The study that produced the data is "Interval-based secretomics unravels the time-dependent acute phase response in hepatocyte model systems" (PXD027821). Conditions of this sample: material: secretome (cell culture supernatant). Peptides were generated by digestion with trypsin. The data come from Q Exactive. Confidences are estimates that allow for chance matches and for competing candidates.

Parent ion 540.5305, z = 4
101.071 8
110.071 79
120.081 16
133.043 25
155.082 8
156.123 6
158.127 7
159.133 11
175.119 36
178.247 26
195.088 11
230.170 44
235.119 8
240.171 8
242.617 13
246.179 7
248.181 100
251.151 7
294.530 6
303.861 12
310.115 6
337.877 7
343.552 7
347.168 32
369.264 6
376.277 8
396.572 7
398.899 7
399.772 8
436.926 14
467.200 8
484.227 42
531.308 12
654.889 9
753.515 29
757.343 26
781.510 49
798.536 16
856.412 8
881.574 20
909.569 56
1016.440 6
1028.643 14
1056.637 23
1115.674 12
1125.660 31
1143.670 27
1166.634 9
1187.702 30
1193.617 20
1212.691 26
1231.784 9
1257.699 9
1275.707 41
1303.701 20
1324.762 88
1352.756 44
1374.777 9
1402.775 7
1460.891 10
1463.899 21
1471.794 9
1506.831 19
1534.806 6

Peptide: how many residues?
14 residues in total.

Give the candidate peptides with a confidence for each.
(tmt)-K(tmt)GHQFSC(cam)VC(cam)LHGDR
ID confidence: 0.99

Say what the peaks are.
175.119: y1, 347.168: y3, 484.227: y4, 242.617: y4 2+, 757.343: y6, 856.412: y7, 1016.440: y8, 781.510: b3, 909.569: b4, 303.861: b4 3+, 1056.637: b5, 1143.670: b6, 1303.701: b7, 1402.775: b8, 467.200: y4-NH3, 1125.660: b6-H2O, 753.515: a3, 881.574: a4, 1028.643: a5, 1115.674: a6, 1275.707: a7, 1374.777: a8, 310.115: internal HGD, 101.071: Imm-Q, 110.071: Imm-H, 120.081: Imm-F, 133.043: Imm-C(cam), 230.170: intact tag

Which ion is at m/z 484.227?
The ion observed at m/z 484.227 is y4. It represents the last 4 residues (HGDR), charge 1+.

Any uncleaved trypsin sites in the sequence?
1 missed: after K1.